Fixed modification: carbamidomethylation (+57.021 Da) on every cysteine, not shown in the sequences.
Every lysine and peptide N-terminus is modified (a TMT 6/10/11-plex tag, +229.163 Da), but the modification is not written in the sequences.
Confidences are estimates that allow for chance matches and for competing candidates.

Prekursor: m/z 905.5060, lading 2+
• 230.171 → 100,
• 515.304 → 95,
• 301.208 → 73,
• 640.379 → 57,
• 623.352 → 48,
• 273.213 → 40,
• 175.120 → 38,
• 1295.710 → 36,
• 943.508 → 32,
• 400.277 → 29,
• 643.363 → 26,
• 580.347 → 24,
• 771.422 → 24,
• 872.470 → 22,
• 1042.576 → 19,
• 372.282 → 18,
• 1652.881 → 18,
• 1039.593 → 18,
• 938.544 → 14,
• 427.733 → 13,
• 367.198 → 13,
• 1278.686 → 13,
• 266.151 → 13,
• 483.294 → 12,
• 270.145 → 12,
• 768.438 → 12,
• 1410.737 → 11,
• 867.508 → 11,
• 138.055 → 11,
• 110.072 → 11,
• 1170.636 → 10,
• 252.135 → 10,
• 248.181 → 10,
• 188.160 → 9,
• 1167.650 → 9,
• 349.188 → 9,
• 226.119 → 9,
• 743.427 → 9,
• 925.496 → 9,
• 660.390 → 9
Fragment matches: y1 (175.120), QP internal (226.119), whole tag (230.171), PAT-H2O internal (252.135), PPA internal (266.151), PAT internal (270.145), a1 (273.213), b1 (301.208), PPAT internal (367.198), a2 (372.282), b2 (400.277), b3 (515.304), y6-NH3 (623.352), y6 (640.379), b4 (643.363), a5 (743.427), y7 (768.438), b5 (771.422), y8 (867.508), b6 (872.470), b7-H2O (925.496), y9 (938.544), b7 (943.508), y10 (1039.593), b8 (1042.576), y11 (1167.650), b9 (1170.636), y12-NH3 (1278.686), y12 (1295.710), y13 (1410.737)
Best match: AVN[+0.9840]QQTAVQPPATVR, 99%
Precursor mass error: +1.5 ppm; Intensity explained: 87%; Bonds covered: 10 of 14

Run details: The sample is from Mus musculus. Conditions of this sample: strain: C57BL/6J; material: pancreatic islets.